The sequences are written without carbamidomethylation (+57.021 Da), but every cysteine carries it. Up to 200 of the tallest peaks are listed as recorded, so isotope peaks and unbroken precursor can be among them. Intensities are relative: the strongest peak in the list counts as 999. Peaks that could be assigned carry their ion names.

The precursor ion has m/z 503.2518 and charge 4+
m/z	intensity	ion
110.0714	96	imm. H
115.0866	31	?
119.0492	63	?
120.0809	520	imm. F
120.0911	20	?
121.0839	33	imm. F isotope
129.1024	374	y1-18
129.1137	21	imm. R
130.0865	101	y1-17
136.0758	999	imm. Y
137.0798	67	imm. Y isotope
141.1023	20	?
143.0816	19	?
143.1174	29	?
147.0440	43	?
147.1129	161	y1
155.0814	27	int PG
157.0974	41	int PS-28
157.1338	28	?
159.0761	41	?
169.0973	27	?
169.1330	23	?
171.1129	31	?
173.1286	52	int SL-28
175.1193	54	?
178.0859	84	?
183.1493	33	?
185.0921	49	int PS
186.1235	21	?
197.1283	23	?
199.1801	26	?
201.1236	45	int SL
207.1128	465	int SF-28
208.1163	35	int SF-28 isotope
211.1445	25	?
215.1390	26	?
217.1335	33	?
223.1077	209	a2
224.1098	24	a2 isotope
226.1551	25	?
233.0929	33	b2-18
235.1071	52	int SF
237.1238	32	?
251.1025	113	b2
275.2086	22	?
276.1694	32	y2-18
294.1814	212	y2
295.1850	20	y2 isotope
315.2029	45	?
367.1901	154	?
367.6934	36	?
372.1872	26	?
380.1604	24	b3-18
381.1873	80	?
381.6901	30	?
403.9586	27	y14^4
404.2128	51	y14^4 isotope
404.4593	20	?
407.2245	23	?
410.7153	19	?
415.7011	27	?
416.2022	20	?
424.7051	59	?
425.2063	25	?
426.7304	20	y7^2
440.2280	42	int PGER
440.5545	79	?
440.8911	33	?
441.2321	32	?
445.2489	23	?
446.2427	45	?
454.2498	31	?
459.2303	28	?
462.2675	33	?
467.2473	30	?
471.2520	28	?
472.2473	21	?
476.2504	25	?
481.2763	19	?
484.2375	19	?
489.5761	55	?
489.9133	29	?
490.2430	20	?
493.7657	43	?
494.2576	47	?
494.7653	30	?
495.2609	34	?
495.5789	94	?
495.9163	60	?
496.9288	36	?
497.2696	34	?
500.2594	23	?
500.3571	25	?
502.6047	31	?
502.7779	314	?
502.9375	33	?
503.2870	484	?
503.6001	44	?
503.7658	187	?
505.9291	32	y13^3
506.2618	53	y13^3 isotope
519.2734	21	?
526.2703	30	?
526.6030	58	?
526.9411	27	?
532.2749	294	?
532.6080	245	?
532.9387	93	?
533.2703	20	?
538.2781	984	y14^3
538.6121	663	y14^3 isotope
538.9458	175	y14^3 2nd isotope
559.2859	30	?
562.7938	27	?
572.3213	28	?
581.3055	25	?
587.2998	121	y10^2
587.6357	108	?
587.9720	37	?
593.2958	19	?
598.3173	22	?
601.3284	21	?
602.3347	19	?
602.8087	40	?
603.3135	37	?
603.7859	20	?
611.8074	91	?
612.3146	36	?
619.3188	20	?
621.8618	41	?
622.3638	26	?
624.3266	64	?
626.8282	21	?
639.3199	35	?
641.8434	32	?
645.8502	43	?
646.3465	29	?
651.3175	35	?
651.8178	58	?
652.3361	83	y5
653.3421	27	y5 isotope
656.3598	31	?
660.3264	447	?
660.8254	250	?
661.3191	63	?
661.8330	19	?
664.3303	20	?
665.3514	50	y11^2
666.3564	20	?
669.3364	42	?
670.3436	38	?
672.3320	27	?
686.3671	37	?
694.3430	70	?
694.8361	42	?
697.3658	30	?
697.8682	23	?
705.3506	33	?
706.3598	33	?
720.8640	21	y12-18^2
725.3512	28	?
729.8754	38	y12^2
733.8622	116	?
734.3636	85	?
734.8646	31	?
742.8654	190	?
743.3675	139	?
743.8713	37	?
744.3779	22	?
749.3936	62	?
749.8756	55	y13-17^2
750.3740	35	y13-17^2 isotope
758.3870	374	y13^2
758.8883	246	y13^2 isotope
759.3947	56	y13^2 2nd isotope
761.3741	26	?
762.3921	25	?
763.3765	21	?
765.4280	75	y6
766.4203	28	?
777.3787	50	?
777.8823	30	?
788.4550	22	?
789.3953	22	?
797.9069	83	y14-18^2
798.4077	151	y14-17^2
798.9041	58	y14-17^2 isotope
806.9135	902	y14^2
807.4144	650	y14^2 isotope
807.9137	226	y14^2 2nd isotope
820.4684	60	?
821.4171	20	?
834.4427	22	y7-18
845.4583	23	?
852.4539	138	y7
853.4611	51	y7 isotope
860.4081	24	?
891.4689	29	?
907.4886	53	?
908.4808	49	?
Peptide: YSFPGERPSHSLSRDFK (high)
Modified residues: none
Calculated monoisotopic mass: 2008.9755 Da
Explained intensity: 55%
Backbone bonds with an ion: 11 of 16
Observed mass: 2008.978 Da

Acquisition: Recorded for this sample: run type: standard. Fragmentation type: HCD. Material: synthetic peptides.